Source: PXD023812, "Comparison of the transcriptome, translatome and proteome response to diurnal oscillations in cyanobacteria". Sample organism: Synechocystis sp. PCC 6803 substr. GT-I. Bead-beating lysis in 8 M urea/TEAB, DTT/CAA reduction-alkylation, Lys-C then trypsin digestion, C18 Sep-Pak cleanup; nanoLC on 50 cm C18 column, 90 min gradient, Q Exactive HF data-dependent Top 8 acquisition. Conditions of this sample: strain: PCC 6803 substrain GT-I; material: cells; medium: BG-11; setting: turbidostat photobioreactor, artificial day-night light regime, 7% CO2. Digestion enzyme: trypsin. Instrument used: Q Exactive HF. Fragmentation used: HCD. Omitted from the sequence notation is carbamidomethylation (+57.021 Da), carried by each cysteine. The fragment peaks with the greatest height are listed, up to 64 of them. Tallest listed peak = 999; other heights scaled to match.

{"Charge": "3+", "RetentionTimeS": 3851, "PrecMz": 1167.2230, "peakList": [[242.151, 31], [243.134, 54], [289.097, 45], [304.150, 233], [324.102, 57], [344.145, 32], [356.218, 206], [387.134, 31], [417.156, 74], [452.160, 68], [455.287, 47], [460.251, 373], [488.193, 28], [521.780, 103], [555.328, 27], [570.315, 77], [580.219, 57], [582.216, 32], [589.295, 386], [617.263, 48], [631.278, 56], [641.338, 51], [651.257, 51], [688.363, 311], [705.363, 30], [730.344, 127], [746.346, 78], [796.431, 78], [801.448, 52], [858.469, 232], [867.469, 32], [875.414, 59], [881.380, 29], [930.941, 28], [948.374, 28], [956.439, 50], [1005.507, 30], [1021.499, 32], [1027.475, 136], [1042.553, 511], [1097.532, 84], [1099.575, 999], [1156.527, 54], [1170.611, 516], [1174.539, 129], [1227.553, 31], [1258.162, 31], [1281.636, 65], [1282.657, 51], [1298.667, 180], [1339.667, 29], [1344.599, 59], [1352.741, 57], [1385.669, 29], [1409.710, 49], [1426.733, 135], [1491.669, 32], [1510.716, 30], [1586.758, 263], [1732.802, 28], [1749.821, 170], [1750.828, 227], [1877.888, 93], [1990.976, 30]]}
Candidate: IIEVDCPEAFSTFLQYCQQAGPSGLVERPTS
Reliability: 99%
Mods: only the fixed ones
Molecular formula: C153H235N39O51S2
Precursor mass error: +1.0 ppm
Intensity explained: 86%
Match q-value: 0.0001
Protein: Slr0398 protein (slr0398, P74428)
Taxon: Synechocystis sp.
Order not shown by the fragments: I1-E3, P7-E8, S11-F13, P22-S23, P29-S31
Peaks accounted for:
242.151,int LQ
243.134,int IE
289.097,int CQ
304.150,y3
324.102,int YC
344.145,int EVD
356.218,b3
387.134,int CPE
417.156,int CQQ
452.160,int QYC
455.287,b4
460.251,y4
488.193,int CQQA
521.780,y10^2
570.315,b5
580.219,int QYCQ
589.295,y5
688.363,y6
730.344,b6
801.448,y7
858.469,y8
875.414,y16^2
956.439,b8
1027.475,b9
1042.553,y10
1099.575,y11
1156.527,b10-18
1170.611,y12
1174.539,b10
1281.636,y13-17
1298.667,y13
1385.669,y25^2
1409.710,y14-17
1426.733,y14
1586.758,y15
1749.821,y16
1750.828,b15
1877.888,y17
1990.976,y18